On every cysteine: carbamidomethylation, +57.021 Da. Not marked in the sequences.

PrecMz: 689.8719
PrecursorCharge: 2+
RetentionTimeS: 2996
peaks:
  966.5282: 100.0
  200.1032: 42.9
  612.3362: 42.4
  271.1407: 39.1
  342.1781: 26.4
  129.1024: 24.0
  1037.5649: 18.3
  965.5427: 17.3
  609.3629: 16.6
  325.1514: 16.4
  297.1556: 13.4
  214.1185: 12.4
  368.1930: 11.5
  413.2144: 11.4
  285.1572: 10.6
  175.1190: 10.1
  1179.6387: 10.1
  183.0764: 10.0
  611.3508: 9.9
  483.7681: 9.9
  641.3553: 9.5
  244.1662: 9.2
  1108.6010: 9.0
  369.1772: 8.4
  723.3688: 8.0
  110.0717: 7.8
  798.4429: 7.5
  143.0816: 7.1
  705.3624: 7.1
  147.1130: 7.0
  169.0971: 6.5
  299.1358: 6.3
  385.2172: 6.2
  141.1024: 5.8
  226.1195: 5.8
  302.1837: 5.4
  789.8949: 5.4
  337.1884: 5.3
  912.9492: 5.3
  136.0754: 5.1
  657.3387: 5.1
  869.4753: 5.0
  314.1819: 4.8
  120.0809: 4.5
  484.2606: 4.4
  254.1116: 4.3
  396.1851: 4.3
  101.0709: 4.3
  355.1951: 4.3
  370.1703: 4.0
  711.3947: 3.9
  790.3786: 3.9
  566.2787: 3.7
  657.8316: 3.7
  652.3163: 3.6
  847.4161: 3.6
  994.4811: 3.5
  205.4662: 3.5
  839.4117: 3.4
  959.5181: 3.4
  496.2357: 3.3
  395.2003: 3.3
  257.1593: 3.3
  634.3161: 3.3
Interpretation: AQAAAPASVPAQ[+0.9840]APK - 0.95
Modified residues: deamidation on Q12
Matched intensity: 67%
Backbone bonds with an ion: 9 of 14
Protein: Large ribosomal subunit protein eL29 (RPL29, P47914)
Taxon: Homo sapiens
Fragment ions: 101.0709 [immonium Q], 129.1024 [y1-H2O], 141.1024 [internal-AP-CO], 143.0816 [internal-AA], 147.1130 [y1], 169.0971 [internal-AP], 183.0764 [b2-NH3], 200.1032 [b2], 214.1185 [internal-AAA], 244.1662 [y2], 254.1116 [b3-NH3], 271.1407 [b3], 314.1819 [a4], 325.1514 [b4-NH3], 342.1781 [b4], 369.1772 [internal-PAQ[+0.9840]A], 385.2172 [a5], 395.2003 [b5-H2O], 396.1851 [b5-NH3], 413.2144 [b5], 483.7681 [y10^2+], 612.3362 [y6], 798.4429 [y8], 869.4753 [y9], 966.5282 [y10], 1037.5649 [y11], 1108.6010 [y12], 1179.6387 [y13]

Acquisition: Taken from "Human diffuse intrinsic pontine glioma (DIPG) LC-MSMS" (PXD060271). The biological source of the sample is Homo sapiens. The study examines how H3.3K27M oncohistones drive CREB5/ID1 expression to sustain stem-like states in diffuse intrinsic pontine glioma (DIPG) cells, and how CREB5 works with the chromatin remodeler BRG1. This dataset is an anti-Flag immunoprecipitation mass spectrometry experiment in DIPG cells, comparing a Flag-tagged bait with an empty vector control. Experimental condition: material: cells; extract: anti-Flag immunoprecipitation. Protease: trypsin. Spectra were recorded on Q Exactive HF using HCD fragmentation.